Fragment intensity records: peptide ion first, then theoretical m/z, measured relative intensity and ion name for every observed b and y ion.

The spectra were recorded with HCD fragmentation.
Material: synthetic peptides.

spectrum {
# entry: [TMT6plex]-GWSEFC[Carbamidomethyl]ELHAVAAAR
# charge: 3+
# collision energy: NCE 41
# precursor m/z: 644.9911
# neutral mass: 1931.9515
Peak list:
558.336: 999 <y6>; 689.346: 979 <b4>; 695.395: 549 <y7>; 487.299: 500 <y5>; 175.119: 410 <y1>;
836.414: 400 <b5>; 1125.487: 360 <b7>; 560.303: 280 <b3>; 388.230: 240 <y4>; 473.271: 220 <b2>;
996.445: 220 <b6>; 348.201: 190 <y7^2>; 287.192: 130 <b1>; 1238.571: 110 <b8>; 688.319: 100 <b9^2>;
937.521: 80 <y9>; 317.193: 70 <y3>; 246.156: 50 <y2>; 723.837: 30 <b10^2>; 1244.620: 30 <y11>;
404.743: 10 <y8^2>; 549.280: 10 <y10^2>; 773.372: 10 <b11^2>
}

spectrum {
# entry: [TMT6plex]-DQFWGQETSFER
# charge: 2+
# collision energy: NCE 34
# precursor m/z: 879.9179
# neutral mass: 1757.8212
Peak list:
345.197: 999 <b1>; 175.119: 649 <y1>; 620.324: 509 <b3>; 473.256: 410 <b2>; 1414.639: 400 <y11>;
806.403: 370 <b4>; 639.310: 360 <y5>; 953.432: 350 <y8>; 1139.512: 340 <y9>; 863.425: 230 <b5>;
1120.526: 230 <b7>; 1286.580: 210 <y10>; 991.484: 180 <b6>; 768.352: 140 <y6>; 538.262: 110 <y4>;
1308.606: 110 <b9>; 1584.717: 90 <b11>; 1221.574: 60 <b8>
}

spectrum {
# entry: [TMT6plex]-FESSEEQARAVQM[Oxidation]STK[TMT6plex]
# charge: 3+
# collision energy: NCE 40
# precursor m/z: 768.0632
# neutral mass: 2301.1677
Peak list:
747.401: 999 <y11^2>; 376.276: 320 <y1>; 809.388: 250 <b5>; 477.323: 240 <y2>; 564.355: 220 <y3>;
506.281: 200 <b2>; 377.239: 180 <b1>; 938.430: 180 <b6>; 680.345: 120 <b4>; 1066.489: 110 <b7>;
593.313: 100 <b3>; 1137.526: 70 <b8>; 1925.944: 60 <y15>; 1926.906: 60 <b15>; 855.438: 40 <y13^2>;
796.399: 30 <b12^2>; 682.836: 20 <b10^2>; 711.391: 20 <y4>; 839.449: 20 <y5>; 963.475: 20 <y15^2>;
898.954: 10 <y14^2>
}

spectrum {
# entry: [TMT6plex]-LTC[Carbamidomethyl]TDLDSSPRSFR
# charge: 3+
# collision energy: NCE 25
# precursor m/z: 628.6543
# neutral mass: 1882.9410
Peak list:
418.722: 999 <y7^2>; 532.778: 545 <y9^2>; 820.407: 363 <b5>; 1048.518: 363 <b7>
}

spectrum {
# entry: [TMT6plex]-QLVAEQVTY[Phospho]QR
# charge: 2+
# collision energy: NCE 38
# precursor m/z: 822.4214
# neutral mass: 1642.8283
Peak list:
358.229: 999 <b1>; 471.313: 739 <b2>; 570.381: 609 <b3>; 175.119: 440 <y1>; 641.418: 380 <b4>;
898.520: 370 <b6>; 1074.462: 370 <y8>; 770.461: 340 <b5>; 1286.614: 260 <y10>; 1173.530: 230 <y9>;
997.588: 190 <b7>; 647.255: 170 <y4>; 746.323: 100 <y5>; 1469.724: 90 <b10>; 546.207: 80 <y3>;
1003.424: 80 <y7>; 1098.636: 80 <b8>; 303.178: 70 <y2>; 874.382: 70 <y6>
}

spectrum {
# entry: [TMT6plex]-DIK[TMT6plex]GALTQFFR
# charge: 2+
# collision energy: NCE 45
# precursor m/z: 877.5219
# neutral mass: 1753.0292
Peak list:
345.197: 999 <b1>; 175.119: 529 <y1>; 472.302: 300 <b5^2>; 528.845: 200 <b6^2>; 643.398: 170 <b8^2>;
872.561: 170 <b4>; 939.505: 150 <y8>; 943.598: 130 <b5>; 579.368: 120 <b7^2>; 322.187: 110 <y2>;
1409.847: 110 <y10>; 815.539: 100 <b3>; 469.256: 90 <y3>; 597.314: 90 <y4>; 698.362: 80 <y5>;
705.427: 60 <y10^2>; 811.446: 60 <y6>; 882.483: 60 <y7>; 1056.682: 60 <b6>; 1157.729: 40 <b7>;
1285.788: 40 <b8>; 1296.763: 40 <y9>; 648.885: 20 <y9^2>; 790.466: 20 <b10^2>
}

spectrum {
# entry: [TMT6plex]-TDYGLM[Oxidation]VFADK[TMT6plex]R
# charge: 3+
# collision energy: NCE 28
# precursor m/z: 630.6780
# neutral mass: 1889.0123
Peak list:
266.692: 999 <y2^2>; 446.245: 130 <b2>; 722.895: 80 <y10^2>; 175.119: 60 <y1>; 331.218: 30 <b1>;
666.330: 30 <b4>; 779.414: 30 <b5>; 780.408: 30 <y11^2>; 1358.650: 30 <b10>; 324.206: 20 <y3^2>;
482.793: 20 <y6^2>; 532.377: 20 <y2>; 858.458: 20 <b11^2>; 926.449: 20 <b6>; 359.724: 10 <y4^2>;
641.363: 10 <y9^2>; 647.404: 10 <y3>; 718.441: 10 <y4>
}

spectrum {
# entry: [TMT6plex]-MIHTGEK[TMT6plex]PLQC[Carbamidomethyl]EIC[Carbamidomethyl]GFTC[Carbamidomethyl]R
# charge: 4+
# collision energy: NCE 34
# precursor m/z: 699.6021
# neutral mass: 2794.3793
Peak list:
628.365: 999 <b7^2>; 800.318: 989 <y6>; 640.287: 639 <y5>; 474.295: 509 <b2>; 419.246: 360 <b7^3>;
531.978: 320 <b10^3>; 913.402: 290 <y7>; 611.354: 240 <b3>; 489.292: 220 <b9^3>; 436.197: 180 <y3>;
797.463: 180 <b10^2>; 733.434: 170 <b9^2>; 306.180: 160 <b3^2>; 361.211: 160 <b1>; 449.736: 160 <b6^2>;
942.000: 160 <b12^2>; 175.119: 150 <y1>; 356.704: 140 <b4^2>; 583.266: 130 <y4>; 451.597: 120 <b8^3>;
585.321: 120 <b11^3>; 1042.444: 110 <y8>; 1202.475: 110 <y9>; 400.663: 100 <y6^2>; 335.150: 70 <y2>;
385.215: 70 <b5^2>; 898.465: 50 <b6>; 877.478: 40 <b11^2>; 998.542: 40 <b13^2>; 666.030: 30 <b13^3>;
676.892: 30 <b8^2>; 712.401: 30 <b4>; 292.136: 20 <y4^2>; 457.205: 20 <y7^2>; 1093.024: 20 <y16^2>;
1330.534: 20 <y10>
}

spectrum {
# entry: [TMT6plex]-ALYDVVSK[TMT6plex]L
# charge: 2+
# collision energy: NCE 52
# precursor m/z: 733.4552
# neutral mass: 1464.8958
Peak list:
301.207: 999 <b1>; 692.382: 679 <b4>; 414.291: 370 <b2>; 577.355: 90 <b3>; 576.392: 80 <y3>;
489.360: 60 <y2>; 791.450: 50 <b5>; 675.460: 30 <y4>; 774.529: 10 <y5>; 890.518: 10 <b6>
}